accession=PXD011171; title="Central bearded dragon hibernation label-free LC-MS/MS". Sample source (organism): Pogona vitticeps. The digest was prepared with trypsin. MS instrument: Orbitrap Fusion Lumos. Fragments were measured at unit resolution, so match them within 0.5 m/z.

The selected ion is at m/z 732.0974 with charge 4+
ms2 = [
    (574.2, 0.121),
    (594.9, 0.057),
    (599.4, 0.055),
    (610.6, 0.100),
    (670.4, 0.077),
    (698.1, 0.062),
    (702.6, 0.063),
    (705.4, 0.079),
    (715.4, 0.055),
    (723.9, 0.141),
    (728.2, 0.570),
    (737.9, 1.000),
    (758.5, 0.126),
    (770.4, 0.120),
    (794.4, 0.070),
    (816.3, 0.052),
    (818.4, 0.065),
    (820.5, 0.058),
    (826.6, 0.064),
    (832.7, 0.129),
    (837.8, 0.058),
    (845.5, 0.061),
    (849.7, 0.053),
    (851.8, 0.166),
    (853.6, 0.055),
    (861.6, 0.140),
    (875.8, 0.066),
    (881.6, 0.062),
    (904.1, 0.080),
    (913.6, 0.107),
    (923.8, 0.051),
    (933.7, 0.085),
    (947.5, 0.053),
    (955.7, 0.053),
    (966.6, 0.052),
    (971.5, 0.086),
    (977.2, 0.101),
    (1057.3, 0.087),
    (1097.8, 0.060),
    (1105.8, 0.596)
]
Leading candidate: QSGASDAVPC(+57.02)NHWSEGGRGSVELAQAVR (0.90)
Monoisotopic mass: 2924.3584 Da | Precursor mass error: +0.7 ppm | Explained intensity: 26% | Cleavages seen: 6 of 27 | From protein: formate--tetrahydrofolate ligase (MTHFD1L, A0ABM5G166) | Protein positions: 817-844 | Taxon: Pogona vitticeps | Order taken from the database: Q1-S5, D6-A7, C10-H12, S14-R28
Marked peaks: 758.5 is y15²⁺ | 851.8 is y16²⁺ | 1057.3 is y19²⁺ | 1105.8 is y20²⁺ | 770.4 is y21³⁺ | 832.7 is y23³⁺ | 977.2 is y18²⁺ or b19²⁺